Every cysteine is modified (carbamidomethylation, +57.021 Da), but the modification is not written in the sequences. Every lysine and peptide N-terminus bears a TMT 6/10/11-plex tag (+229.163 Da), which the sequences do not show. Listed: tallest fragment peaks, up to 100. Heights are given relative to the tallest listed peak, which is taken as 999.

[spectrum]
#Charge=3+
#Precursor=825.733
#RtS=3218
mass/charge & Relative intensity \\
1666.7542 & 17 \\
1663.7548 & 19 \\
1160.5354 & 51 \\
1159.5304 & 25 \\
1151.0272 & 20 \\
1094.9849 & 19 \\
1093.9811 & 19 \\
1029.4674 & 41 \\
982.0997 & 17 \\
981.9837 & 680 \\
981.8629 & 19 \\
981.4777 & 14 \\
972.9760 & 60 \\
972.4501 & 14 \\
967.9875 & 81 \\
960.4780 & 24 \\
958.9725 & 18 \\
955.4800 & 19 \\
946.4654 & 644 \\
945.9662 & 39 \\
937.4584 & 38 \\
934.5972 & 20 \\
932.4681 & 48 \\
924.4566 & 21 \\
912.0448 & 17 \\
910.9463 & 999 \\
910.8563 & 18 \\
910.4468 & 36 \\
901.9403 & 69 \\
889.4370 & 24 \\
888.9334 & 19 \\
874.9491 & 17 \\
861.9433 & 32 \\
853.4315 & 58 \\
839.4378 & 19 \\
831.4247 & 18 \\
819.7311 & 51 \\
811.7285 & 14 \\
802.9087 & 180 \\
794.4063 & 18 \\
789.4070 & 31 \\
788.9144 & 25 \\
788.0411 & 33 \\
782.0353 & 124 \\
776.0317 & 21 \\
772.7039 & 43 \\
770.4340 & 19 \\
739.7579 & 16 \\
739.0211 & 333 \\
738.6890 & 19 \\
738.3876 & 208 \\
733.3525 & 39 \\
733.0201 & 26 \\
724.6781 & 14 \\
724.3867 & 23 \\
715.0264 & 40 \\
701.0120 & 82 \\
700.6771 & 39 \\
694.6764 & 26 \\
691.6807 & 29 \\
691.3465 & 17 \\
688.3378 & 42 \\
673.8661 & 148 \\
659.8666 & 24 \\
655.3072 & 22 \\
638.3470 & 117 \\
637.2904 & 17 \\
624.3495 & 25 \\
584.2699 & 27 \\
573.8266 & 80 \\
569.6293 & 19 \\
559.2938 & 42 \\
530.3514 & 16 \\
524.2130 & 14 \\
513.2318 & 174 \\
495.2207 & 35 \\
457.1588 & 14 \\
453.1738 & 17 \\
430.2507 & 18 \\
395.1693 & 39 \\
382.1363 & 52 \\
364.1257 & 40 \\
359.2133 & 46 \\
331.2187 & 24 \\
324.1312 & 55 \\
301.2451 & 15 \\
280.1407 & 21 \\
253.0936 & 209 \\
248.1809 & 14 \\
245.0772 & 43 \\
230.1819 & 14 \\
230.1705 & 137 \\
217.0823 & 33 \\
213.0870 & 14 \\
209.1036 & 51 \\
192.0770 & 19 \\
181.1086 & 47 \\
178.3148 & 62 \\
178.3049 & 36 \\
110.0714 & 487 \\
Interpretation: EAEETKEAEETDAAHDEL (prob. 99%)
Modified residues: only the fixed ones
Elemental formula: C97[13C]8H165N23[15N]2O43
Calculated monoisotopic mass: 2474.1702 Da
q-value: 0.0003
Measured neutral mass: 2474.177 Da
Stretches of unproven order: T5-K6, H15-L18
Fragment matches: 513.2318 is y4, 584.2699 is y5, 655.3072 is y6, 359.2133 is b1, 430.2507 is b2, 559.2938 is b3, 688.3378 is b4, 573.8266 is b6 2+, 638.3470 is b7 2+, 673.8661 is b8 2+, 738.3876 is b9 2+, 802.9087 is b10 2+, 853.4315 is b11 2+, 910.9463 is b12 2+, 946.4654 is b13 2+, 981.9837 is b14 2+, 495.2207 is y4-H2O, 637.2904 is y6-H2O, 901.9403 is b12-H2O 2+, 937.4584 is b13-H2O 2+, 972.9760 is b14-H2O 2+, 331.2187 is a1, 819.7311 is precursor-H2O 3+, 181.1086 is internal AH-CO, 209.1036 is internal AH, 217.0823 is internal TD, 245.0772 is internal DE, 253.0936 is internal HD, 280.1407 is internal AAH, 324.1312 is internal AHD, 364.1257 is internal HDE-H2O, 382.1363 is internal HDE, 395.1693 is internal DAAH, 453.1738 is internal AHDE, 110.0714 is Imm-H, 230.1705 is intact tag

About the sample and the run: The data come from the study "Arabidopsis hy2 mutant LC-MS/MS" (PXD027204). Organism(s): Arabidopsis thaliana. The sample: strain: Col-4; material: seedlings; genotype: wild type; medium: half-strength Murashige and Skoog, 1% sucrose, agar; fraction: 5. Digestion of the proteins employed trypsin. Which instrument and fragmentation? Orbitrap Fusion Lumos and HCD.